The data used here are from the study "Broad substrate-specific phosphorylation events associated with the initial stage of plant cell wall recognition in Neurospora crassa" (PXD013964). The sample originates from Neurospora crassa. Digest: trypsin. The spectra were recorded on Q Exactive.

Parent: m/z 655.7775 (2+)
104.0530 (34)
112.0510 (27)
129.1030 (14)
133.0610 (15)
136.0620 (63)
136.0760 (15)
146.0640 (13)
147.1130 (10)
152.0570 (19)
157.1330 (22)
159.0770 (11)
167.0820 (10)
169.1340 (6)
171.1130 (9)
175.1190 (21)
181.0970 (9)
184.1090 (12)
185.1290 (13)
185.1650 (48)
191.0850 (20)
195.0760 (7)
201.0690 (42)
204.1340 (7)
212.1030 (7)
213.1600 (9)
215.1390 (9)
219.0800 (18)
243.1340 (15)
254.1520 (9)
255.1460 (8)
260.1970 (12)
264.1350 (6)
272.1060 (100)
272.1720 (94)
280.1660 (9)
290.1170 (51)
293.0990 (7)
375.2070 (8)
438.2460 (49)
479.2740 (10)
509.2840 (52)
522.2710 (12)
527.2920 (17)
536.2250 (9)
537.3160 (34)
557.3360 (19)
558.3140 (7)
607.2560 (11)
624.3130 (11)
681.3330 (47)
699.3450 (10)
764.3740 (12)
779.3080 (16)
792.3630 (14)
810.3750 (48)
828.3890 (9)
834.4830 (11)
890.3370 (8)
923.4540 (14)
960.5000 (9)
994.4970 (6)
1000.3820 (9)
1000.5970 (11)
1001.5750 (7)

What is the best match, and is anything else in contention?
{"MSALEGDAPS(+79.97)PR": "confident"}

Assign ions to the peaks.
{"y1 +R": 175.1190, "y2 +P": 272.1720, "y4 +PS(+79.97)": 536.2250, "y5 +A": 607.2560, "y7 +GD": 779.3080, "b2 +MS": 219.0800, "b3 +A": 290.1170, "y2-NH3": 255.1460, "y4-H3PO4": 438.2460, "y5-H3PO4": 509.2840, "y6-H3PO4": 624.3130, "y7-H3PO4": 681.3330, "y8-H3PO4": 810.3750, "y8-H2O": 890.3370, "y9-H3PO4": 923.4540, "y10-H3PO4": 994.4970, "b2-H2O": 201.0690, "b3-H2O": 272.1060, "a2": 191.0850, "AL-CO internal": 157.1330, "SA internal": 159.0770, "AL internal": 185.1290, "LE-CO internal": 215.1390, "LE internal": 243.1340, "imm(M)": 104.0530}

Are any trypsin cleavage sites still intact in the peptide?
There are none.

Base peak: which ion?
The peak at m/z 272.1060 belongs to b3-H2O, i.e. the first 3 residues (MSA), charge 1+ after loss of water.

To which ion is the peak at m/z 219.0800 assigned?
The ion observed at m/z 219.0800 is b2. It represents the first 2 residues (MS), charge 1+.

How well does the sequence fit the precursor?
The theoretical value, m/z 655.7760, yields a relative error of +2.3 ppm.